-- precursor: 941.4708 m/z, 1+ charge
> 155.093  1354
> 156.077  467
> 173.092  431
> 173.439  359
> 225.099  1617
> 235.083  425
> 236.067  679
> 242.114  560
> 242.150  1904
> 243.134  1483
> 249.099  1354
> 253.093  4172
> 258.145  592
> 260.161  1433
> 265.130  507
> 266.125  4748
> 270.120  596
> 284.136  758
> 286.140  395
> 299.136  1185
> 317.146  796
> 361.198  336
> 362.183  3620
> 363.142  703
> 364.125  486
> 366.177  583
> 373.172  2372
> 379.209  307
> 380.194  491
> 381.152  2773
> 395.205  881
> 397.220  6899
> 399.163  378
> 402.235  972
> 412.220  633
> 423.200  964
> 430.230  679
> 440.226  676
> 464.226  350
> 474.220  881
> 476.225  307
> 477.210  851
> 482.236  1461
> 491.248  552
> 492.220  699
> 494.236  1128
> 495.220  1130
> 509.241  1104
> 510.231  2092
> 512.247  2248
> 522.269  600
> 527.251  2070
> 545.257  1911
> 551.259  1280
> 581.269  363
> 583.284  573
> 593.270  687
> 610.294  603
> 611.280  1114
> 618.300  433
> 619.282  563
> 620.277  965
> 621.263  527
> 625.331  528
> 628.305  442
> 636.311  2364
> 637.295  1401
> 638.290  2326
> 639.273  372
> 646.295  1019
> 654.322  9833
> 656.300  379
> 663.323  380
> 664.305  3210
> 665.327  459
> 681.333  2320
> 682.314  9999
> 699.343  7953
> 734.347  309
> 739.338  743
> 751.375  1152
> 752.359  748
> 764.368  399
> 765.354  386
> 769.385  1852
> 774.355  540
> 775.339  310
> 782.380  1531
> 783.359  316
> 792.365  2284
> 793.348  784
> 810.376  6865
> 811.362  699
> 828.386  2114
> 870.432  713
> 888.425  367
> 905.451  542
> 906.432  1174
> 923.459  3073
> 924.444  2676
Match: ATSGLDHQL
Confidence: 0.99
Mods: none
Elemental formula: C39H64N12O15
Calculated monoisotopic mass: 940.4614 Da
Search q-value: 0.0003
Source protein: WD repeat-containing protein 46 (WDR46, O15213)
Taxon: Homo sapiens
Measured neutral mass: 940.464 Da
Assigned peaks: 260.16 -> y2, 397.22 -> y3, 512.25 -> y4, 625.33 -> y5, 769.39 -> y7, 870.43 -> y8, 173.09 -> b2, 317.15 -> b4, 430.23 -> b5, 545.26 -> b6, 682.31 -> b7, 810.38 -> b8, 242.15 -> y2-H2O, 379.21 -> y3-H2O, 494.24 -> y4-H2O, 495.22 -> y4-NH3, 665.33 -> y6-NH3, 751.38 -> y7-H2O, 752.36 -> y7-NH3, 299.14 -> b4-H2O, 412.22 -> b5-H2O, 527.25 -> b6-H2O, 664.31 -> b7-H2O, 792.37 -> b8-H2O, 793.35 -> b8-NH3, 402.24 -> a5, 654.32 -> a7, 782.38 -> a8, 923.46 -> prec-H2O, 924.44 -> prec-NH3, 258.15 -> internal SGL, 286.14 -> internal GLD, 366.18 -> internal LDH, 373.17 -> internal SGLD, 381.15 -> internal DHQ, 423.20 -> internal GLDH

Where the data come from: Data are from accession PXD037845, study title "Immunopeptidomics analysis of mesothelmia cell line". The sample was prepared from Homo sapiens. Sample preparation did not include digestion with a protease. For these measurements the instrument was Orbitrap Fusion.